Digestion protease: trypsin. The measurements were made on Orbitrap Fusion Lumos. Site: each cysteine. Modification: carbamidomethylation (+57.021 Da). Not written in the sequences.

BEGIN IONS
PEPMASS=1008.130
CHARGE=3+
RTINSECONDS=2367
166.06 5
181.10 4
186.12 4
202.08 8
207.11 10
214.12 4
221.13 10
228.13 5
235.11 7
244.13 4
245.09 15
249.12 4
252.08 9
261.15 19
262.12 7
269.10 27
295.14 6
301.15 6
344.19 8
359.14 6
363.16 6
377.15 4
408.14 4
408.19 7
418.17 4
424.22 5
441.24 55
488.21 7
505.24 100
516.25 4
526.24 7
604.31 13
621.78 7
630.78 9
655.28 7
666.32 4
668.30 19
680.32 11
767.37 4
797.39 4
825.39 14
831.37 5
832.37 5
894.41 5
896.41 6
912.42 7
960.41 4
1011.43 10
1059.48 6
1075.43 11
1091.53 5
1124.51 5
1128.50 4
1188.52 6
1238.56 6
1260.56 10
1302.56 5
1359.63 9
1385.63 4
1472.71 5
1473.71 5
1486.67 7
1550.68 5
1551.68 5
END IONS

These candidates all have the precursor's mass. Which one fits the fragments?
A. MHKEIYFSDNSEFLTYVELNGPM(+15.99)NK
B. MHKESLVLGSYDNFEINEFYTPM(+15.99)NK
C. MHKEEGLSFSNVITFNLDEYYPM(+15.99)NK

C, peptide MHKEEGLSFSNVITFNLDEYYPM(+15.99)NK.

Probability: 0.99
Fragment ions: 186.12 -> NV-CO internal | 202.08 -> SN internal | 207.11 -> SF-CO internal | 214.12 -> NV internal | 221.13 -> TF-CO internal | 228.13 -> NL internal | 235.11 -> SF internal | 244.13 -> y2-NH3 | 245.09 -> PM(+15.99) internal | 249.12 -> TF internal | 261.15 -> y2 | 262.12 -> FN internal | 269.10 -> b2 | 301.15 -> SNV internal | 344.19 -> y3-CH4SO | 359.14 -> PM(+15.99)N internal | 363.16 -> TFN internal | 408.14 -> DEY internal | 408.19 -> y3 | 441.24 -> y4-CH4SO | 488.21 -> y4-NH3 | 505.24 -> y4 | 526.24 -> b4 | 604.31 -> y5-CH4SO | 621.78 -> b11-H2O++ | 630.78 -> b11++ | 655.28 -> b5 | 668.30 -> y5 | 680.32 -> b12++ | 767.37 -> y6-CH4SO | 797.39 -> a7 | 825.39 -> b7 | 831.37 -> y6 | 832.37 -> y6 iso1 | 894.41 -> b8-H2O | 896.41 -> y7-CH4SO | 912.42 -> b8 | 960.41 -> y7 | 1011.43 -> y8-CH4SO | 1059.48 -> b9 | 1075.43 -> y8 | 1124.51 -> y9-CH4SO | 1128.50 -> b10-H2O | 1188.52 -> y9 | 1238.56 -> y10-CH4SO | 1260.56 -> b11 | 1302.56 -> y10 | 1359.63 -> b12 | 1385.63 -> y11-CH4SO | 1472.71 -> b13 | 1473.71 -> b13 iso1 | 1486.67 -> y12-CH4SO | 1550.68 -> y12 | 1551.68 -> y12 iso1